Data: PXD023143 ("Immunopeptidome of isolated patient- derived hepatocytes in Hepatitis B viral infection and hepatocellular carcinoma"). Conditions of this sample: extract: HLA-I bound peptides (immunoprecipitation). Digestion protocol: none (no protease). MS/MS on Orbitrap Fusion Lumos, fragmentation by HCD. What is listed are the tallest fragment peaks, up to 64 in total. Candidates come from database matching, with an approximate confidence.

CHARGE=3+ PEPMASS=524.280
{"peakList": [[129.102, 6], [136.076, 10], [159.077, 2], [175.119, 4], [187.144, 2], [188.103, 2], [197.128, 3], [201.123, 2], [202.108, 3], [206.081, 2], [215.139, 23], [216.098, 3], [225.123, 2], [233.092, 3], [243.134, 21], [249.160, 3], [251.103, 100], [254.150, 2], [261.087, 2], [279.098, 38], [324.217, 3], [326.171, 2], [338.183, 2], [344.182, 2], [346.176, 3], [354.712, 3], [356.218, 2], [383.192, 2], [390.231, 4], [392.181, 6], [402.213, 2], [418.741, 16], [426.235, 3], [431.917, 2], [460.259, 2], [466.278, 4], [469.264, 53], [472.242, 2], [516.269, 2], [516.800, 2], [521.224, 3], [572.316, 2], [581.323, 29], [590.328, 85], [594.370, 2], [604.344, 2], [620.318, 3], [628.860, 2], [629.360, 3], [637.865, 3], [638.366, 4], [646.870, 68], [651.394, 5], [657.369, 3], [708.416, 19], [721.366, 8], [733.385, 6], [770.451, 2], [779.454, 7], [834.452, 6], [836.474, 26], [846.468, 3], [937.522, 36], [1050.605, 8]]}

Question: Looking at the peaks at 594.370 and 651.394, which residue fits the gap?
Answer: A residue mass of 57.021, that of glycine (G), matches the observed gap of 57.024.

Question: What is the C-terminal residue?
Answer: Arginine (R)

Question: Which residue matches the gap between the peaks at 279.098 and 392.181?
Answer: The difference is 113.083, which corresponds to leucine or isoleucine (L/I), residue mass 113.084.

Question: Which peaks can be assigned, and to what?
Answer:
251.10 a2
590.33 y11++
646.87 y12++
469.26 y9++
279.10 b2
937.52 y9
581.32 y11-H2O++
836.47 y8
215.14 internal-IT
243.13 internal-IE
708.42 y6
418.74 y8++
136.08 Imm-Y
1050.61 y10
779.45 y7
392.18 b3
651.39 y5
175.12 y1
466.28 y3
390.23 y7++
638.37 y12-H2O++ isotope
637.87 y12-H2O++
521.22 b4
354.71 y6++
197.13 internal-IT-H2O
326.17 internal-EIT-H2O
159.08 internal-TG
460.26 y9-H2O++
516.80 y10-H2O++
338.18 y2
356.22 internal-IEI
187.14 internal-IT-CO
261.09 b2-H2O
594.37 y4
225.12 internal-IE-H2O
344.18 internal-EIT

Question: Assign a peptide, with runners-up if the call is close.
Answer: DYIEITGAGGKKYR
Probability: 0.99
Lower-ranked matches: none close